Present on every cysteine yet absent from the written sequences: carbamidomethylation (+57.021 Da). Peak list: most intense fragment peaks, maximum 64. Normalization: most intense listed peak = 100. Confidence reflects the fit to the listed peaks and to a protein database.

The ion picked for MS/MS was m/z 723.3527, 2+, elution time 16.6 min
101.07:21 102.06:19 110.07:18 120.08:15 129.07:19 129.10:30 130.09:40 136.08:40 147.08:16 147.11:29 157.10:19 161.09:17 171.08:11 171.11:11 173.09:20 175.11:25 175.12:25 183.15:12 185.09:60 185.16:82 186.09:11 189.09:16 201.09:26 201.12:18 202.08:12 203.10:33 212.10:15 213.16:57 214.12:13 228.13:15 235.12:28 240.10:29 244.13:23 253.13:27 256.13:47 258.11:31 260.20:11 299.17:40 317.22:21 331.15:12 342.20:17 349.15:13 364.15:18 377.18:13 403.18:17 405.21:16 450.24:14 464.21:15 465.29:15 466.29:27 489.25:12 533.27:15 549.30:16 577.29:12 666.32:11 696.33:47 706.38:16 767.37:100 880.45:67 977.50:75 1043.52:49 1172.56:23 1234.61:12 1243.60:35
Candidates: {"TTAEYLAYQTER": "strong, 90%"}
Formula: C63H96N16O23
Calculated mass: 1444.6834 Da
Precursor error: +5.1 ppm
Share of listed intensity explained: 39%
Cleavages seen: 9 of 11
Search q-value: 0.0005
Protein: V-type proton ATPase subunit B (VMA2, P16140)
Species: Saccharomyces cerevisiae
Residues whose order the peaks leave open: T10-E11
Matched peaks: imm(Q) (101.07), imm(E) (102.06), imm(Y) (136.08), a2 (175.11), y1 (175.12), b2-H2O (185.09), b2 (203.10), b3-H2O (256.13), internal AEY (364.15), b4 (403.18), y3 (405.21), y4 (533.27), y5 (696.33), y6 (767.37), y7 (880.45), y8 (1043.52), y9 (1172.56), y10 (1243.60)

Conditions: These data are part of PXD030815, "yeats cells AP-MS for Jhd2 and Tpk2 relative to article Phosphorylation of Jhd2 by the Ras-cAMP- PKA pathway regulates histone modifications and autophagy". Material from Saccharomyces cerevisiae was analysed. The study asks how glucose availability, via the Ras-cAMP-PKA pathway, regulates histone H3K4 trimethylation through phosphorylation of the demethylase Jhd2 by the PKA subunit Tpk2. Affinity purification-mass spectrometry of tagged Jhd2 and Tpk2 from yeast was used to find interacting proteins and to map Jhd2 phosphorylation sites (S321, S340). Conditions of this sample: material: affinity-purified protein complexes from cell lysate; medium: YPD rich medium; time: grown to OD600 1.0; extract: anti-FLAG or IgG bead affinity purification, on-bead trypsin digest. Proteins were proteolysed with trypsin. The measurements used Q Exactive HF as the mass spectrometer and HCD for fragmentation.